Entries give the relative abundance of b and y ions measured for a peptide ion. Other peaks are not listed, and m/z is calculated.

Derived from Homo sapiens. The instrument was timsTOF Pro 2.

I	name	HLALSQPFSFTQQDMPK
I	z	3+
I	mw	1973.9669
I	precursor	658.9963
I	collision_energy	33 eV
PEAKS
244.166/71 (y(2)); 322.187/79 (b(3)); 325.685/34 (b(6)++); 375.206/64 (y(3)); 424.203/40 (y(7)++)
435.271/51 (b(4)); 490.233/42 (y(4)); 522.303/29 (b(5)); 615.319/41 (b(11)++); 618.292/52 (y(5))
650.362/100 (b(6)); 663.313/56 (y(11)++); 746.350/42 (y(6)); 747.415/15 (b(7)); 847.398/77 (y(7))
994.466/63 (y(8)); 1081.498/44 (y(9)); 1228.567/30 (y(10))

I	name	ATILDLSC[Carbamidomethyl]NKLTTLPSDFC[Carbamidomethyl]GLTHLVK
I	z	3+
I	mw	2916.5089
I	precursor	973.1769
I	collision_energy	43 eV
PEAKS
286.176/40 (b(3)); 359.265/32 (y(3)); 399.260/38 (b(4)); 496.324/56 (y(4)); 514.287/30 (b(5))
537.792/42 (y(9)++); 558.790/40 (b(10)++); 595.305/33 (y(10)++); 597.372/9 (y(5)); 615.332/13 (b(11)++)
627.371/15 (b(6)); 638.821/28 (y(11)++); 665.855/17 (b(12)++); 687.348/100 (y(12)++); 710.456/36 (y(6))
714.403/15 (b(7)); 716.379/8 (b(13)++); 743.890/37 (y(13)++); 767.477/35 (y(7)); 772.921/7 (b(14)++)
874.434/21 (b(8)); 901.479/28 (y(16)++); 927.508/18 (y(8)); 965.527/21 (y(17)++); 988.477/15 (b(9))
1022.548/28 (y(18)++); 1074.576/17 (y(9)); 1102.564/29 (y(19)++); 1116.572/8 (b(10)); 1146.080/15 (y(20)++)
1189.603/19 (y(10)); 1202.622/30 (y(21)++); 1229.656/15 (b(11)); 1260.135/16 (y(22)++); 1276.635/24 (y(11))
1280.133/18 (b(23)++); 1316.677/44 (y(23)++); 1336.675/16 (b(24)++); 1373.219/16 (y(24)++); 1373.688/62 (y(12))
1431.751/16 (b(13)); 1486.772/14 (y(13)); 1544.835/7 (b(14)); 1587.820/16 (y(14)); 1688.868/16 (y(15))

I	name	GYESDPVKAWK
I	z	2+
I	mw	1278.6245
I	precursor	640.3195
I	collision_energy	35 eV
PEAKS
221.092/42 (b(2)); 333.192/52 (y(2)); 350.135/10 (b(3)); 404.229/100 (y(3)); 437.167/65 (b(4))
532.324/92 (y(4)); 552.194/26 (b(5)); 631.393/20 (y(5)); 728.445/83 (y(6)); 748.315/57 (b(7))
843.472/26 (y(7)); 930.504/23 (y(8)); 947.447/30 (b(9)); 1059.547/64 (y(9)); 1133.526/11 (b(10))

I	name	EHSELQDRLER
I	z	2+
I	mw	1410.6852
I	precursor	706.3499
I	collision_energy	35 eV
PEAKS
267.109/22 (b(2)); 573.347/22 (y(4)); 839.353/82 (b(7)); 929.516/22 (y(7)); 1108.538/69 (b(9))
1145.591/22 (y(9)); 1237.581/100 (b(10))

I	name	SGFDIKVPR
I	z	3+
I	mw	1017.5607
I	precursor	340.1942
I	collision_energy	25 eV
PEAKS
272.172/76 (y(2)); 371.240/26 (y(3)); 499.335/100 (y(4)); 612.419/52 (y(5)); 727.446/15 (y(6))

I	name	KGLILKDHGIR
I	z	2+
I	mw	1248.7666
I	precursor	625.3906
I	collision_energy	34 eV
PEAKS
299.208/13 (b(3)); 412.292/100 (b(4)); 482.283/26 (y(4)); 525.376/81 (b(5)); 597.310/62 (y(5))
653.471/47 (b(6)); 725.405/51 (y(6)); 768.498/69 (b(7)); 838.489/76 (y(7)); 951.573/59 (y(8))
1064.657/59 (y(9)); 1121.679/37 (y(10))

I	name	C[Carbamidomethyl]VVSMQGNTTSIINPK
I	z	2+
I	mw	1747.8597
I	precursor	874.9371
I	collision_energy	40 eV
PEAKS
260.106/71 (b(2)); 358.208/36 (y(3)); 359.175/100 (b(3)); 446.207/79 (b(4)); 584.377/34 (y(5))
705.306/33 (b(6)); 762.327/29 (b(7)); 873.504/37 (y(8)); 987.547/43 (y(9)); 1044.568/30 (y(10))
1172.627/63 (y(11)); 1278.582/14 (b(12)); 1303.667/33 (y(12)); 1390.699/50 (y(13))

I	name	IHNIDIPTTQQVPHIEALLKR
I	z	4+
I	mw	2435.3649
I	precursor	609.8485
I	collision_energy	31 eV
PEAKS
251.150/100 (b(2)); 303.214/75 (y(2)); 365.193/58 (b(3)); 478.277/14 (b(4)); 490.306/44 (y(8)++)
529.382/17 (y(4)); 538.832/66 (y(9)++); 588.367/22 (y(10)++); 593.304/38 (b(5)); 600.419/25 (y(5))
631.330/41 (b(11)++); 652.396/9 (y(11)++); 706.388/9 (b(6)); 716.425/54 (y(12)++); 729.391/9 (b(13)++)
729.462/22 (y(6)); 766.949/35 (y(13)++); 803.441/9 (b(7)); 817.473/37 (y(14)++); 842.546/13 (y(7))
854.462/22 (b(15)++); 1076.657/42 (y(9))

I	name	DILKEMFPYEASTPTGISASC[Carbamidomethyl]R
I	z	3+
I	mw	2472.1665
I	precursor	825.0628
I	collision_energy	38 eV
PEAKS
569.286/100 (b(9)++); 580.251/15 (y(5)); 599.340/17 (b(5)); 693.335/37 (y(6)); 750.343/37 (y(14)++)
750.356/34 (y(7)); 851.404/95 (y(8)); 877.449/15 (b(7)); 937.924/17 (y(17)++); 948.457/32 (y(9))
974.502/65 (b(8)); 1026.503/57 (b(19)++); 1136.536/43 (y(11)); 1137.565/77 (b(9)); 1207.574/34 (y(12))
1424.677/15 (b(12))

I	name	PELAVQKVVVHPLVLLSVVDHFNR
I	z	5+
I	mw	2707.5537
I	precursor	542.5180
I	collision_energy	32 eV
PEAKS
340.187/25 (b(3)); 394.196/100 (y(6)++); 411.224/10 (b(4)); 436.230/34 (y(3)); 443.730/63 (y(7)++)
487.246/77 (y(8)++); 573.289/23 (y(4)); 688.316/32 (y(5)); 787.385/48 (y(6)); 1298.722/10 (y(11))